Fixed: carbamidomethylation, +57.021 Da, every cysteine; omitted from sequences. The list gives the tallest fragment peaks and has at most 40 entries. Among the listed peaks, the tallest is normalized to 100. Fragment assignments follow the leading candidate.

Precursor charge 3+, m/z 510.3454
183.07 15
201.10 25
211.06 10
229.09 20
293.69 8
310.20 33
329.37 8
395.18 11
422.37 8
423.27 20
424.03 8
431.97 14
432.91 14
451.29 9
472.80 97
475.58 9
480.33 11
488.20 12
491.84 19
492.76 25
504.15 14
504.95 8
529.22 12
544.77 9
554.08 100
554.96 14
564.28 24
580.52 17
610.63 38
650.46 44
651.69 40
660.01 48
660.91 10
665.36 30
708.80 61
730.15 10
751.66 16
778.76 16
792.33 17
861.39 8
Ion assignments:
- a2+, 183.07
- b2+, 211.06
- b3+, 310.20
- b4+, 423.27
- b8++, 432.91
- y4+, 451.29
- y13+++, 472.80
- y10++, 554.08
- y5+, 564.28
- y11++, 610.63
- y12++, 660.01
- y6+, 665.36
- y13++, 708.80
- b7+, 751.66
Leading candidate: LPVLPPK(+6)LTLLNAK(+6) [99%]
Modifications: a heavy SILAC label on K7 and a heavy SILAC label on K14 | Chemical formula: C61[13C]12H129N17O17 | Theoretical neutral mass: 1528.0155 Da | Error: -0.7 ppm | Explained intensity: 56% | Cleavages seen: 8 of 13 | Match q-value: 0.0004 | Source protein: Mimecan (Ogn, Q62000) | Location: 182-195

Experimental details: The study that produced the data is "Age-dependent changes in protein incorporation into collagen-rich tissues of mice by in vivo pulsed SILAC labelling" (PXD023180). organism=Mus musculus. Sample details: treatment: pulsed SILAC heavy lysine diet. Proteins were subjected to digestion with trypsin. Fragmentation technique: CID. The fragment scans are low resolution (about ±0.5 m/z).